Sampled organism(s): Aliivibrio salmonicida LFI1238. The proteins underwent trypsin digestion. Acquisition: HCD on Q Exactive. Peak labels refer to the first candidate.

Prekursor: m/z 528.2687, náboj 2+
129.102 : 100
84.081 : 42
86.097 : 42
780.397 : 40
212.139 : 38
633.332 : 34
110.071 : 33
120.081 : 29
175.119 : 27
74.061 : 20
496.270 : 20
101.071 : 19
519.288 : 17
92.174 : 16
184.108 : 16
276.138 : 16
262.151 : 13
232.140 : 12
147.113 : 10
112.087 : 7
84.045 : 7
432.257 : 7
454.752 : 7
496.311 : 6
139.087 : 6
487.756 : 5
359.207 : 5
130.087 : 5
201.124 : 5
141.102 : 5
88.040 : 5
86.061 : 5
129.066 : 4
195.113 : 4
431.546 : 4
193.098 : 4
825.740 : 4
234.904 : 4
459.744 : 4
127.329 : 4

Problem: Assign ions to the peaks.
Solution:
immonium K-NH3	84.081
immonium L/I	86.097
immonium R-NH3	112.087
immonium F	120.081
y1	175.119
b2-CH4SO	212.139
y2	232.140
b2	276.138
b3-CH4SO	359.207
y4	432.257
y8++	454.752
prec-CH4SO++	496.270
y5	519.288
y6	633.332
y7	780.397

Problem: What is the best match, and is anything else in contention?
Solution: {"M[+15.9949]KFNSSIGR": 0.99}